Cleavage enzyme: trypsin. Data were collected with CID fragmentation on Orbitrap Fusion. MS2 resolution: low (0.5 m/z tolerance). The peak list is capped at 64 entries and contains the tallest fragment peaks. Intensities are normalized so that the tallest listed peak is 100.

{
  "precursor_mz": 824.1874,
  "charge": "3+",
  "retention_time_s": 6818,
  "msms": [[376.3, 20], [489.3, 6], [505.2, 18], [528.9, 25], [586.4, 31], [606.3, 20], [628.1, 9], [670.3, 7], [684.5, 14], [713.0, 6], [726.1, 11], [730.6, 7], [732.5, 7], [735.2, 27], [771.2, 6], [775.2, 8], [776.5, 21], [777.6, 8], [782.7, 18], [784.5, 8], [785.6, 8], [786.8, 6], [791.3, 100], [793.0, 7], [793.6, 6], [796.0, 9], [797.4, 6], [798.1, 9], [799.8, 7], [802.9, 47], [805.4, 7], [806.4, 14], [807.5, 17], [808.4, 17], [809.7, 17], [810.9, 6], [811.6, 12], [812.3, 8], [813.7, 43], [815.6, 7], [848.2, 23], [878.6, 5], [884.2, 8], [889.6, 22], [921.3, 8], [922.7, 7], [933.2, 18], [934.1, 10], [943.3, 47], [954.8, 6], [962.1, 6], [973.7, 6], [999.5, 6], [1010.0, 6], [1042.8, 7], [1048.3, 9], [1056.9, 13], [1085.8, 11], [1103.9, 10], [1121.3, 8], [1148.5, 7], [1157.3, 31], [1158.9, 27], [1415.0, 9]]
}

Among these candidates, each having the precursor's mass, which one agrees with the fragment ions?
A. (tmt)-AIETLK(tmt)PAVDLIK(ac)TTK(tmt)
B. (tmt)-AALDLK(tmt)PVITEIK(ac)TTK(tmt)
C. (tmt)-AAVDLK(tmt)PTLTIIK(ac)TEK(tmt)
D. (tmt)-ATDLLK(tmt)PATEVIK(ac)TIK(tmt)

C - (tmt)-AAVDLK(tmt)PTLTIIK(ac)TEK(tmt).

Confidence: very strong
Matched peaks:
376.3  y1
505.2  y2
606.3  y3
776.5  y4
889.6  y5
1103.9  y7
1415.0  y10
943.3  y12^2
586.4  b4
528.9  b6^2
628.1  b8^2
684.5  b9^2
735.2  b10^2
791.3  b11^2
848.2  b12^2
933.2  b13^2
1048.3  b15^2
726.1  b10-18^2
782.7  b11-18^2
1085.8  y15^2 or y7-18
777.6  y4 M+1